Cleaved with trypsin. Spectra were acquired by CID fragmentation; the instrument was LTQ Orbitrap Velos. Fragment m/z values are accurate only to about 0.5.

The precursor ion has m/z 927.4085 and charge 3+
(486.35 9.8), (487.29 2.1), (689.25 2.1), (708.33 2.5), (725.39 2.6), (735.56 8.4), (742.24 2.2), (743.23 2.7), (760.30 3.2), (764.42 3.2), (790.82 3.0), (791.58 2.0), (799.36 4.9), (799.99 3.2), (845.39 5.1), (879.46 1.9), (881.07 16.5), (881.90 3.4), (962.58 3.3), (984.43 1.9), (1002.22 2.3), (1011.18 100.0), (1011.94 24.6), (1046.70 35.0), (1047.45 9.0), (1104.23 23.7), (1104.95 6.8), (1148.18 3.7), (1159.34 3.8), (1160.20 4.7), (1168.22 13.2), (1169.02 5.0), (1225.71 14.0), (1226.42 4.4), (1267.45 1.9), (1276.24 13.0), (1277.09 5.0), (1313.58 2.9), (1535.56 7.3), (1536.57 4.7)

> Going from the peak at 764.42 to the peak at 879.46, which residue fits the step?
A difference of 115.04 is observed; it matches aspartate (D), residue mass 115.03.

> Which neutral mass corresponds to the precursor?
From (m/z − 1.00728) × 3 we get 2779.204 Da.

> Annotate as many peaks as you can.
486.35 y4, 487.29 y4 isotope, 689.25 b6, 725.39 b12-H2O++, 735.56 y12++, 742.24 b7-H2O, 743.23 b7-NH3, 760.30 b7, 764.42 y6, 799.36 y13++, 879.46 y7, 881.07 y14++, 962.58 y15++, 1011.18 y16++, 1046.70 y17++, 1104.23 y18++, 1148.18 b19++, 1168.22 y19++, 1225.71 y20++, 1276.24 y21++, 1313.58 y11

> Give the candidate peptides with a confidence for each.
NDTDQDAPYYQRPSSYDYDPTLR (very strong)

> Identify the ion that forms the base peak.
The ion y16++ gives the peak at m/z 1011.18; it corresponds to the last 16 residues (PYYQRPSSYDYDPTLR), charge 2+.

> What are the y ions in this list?
y4, y6, y7, y11, y12, y13, y14, y15, y16, y17, y18, y19, y20 and y21.